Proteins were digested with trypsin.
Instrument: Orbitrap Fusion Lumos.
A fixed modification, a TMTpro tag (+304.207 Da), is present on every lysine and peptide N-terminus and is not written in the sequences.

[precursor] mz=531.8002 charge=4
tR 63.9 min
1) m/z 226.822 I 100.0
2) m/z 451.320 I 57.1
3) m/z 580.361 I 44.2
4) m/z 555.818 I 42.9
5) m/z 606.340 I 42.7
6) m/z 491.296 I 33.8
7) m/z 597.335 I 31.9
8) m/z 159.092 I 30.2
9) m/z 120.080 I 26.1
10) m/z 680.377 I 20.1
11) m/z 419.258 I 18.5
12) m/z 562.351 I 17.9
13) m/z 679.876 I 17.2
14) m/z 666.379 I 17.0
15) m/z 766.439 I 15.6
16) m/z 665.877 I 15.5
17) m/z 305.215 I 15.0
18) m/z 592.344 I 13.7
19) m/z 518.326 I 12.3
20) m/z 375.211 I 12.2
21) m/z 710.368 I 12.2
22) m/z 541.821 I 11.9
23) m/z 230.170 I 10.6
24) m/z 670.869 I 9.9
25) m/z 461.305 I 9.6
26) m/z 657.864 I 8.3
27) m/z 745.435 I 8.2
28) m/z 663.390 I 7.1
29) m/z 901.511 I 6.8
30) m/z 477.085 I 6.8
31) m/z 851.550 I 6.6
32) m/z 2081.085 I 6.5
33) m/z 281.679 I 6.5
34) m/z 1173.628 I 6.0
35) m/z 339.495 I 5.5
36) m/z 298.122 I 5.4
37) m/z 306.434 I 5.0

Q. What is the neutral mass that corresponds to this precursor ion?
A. 2123.172 Da, i.e. (m/z − 1.00728) × 4.

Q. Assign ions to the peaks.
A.
120.080 → imm F
159.092 → imm W
281.679 → y2-H2O++
305.215 → tag ion
375.211 → y3-NH3++
451.320 → y1
491.296 → b3++
555.818 → b4++
562.351 → y2-H2O
580.361 → y2
597.335 → b5-H2O++
606.340 → b5++
670.869 → b6-H2O++
679.876 → b6++
680.377 → b6++ iso1
766.439 → y3

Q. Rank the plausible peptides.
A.
- EKDETFWEK [99%]

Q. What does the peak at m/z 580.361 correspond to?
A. The ion y2 gives the peak at m/z 580.361; it corresponds to the last 2 residues (EK), charge 1+.

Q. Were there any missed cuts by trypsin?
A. Missed sites: 1, after K2.

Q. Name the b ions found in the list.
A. b3, b4, b5 and b6.

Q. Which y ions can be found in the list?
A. y1, y2 and y3.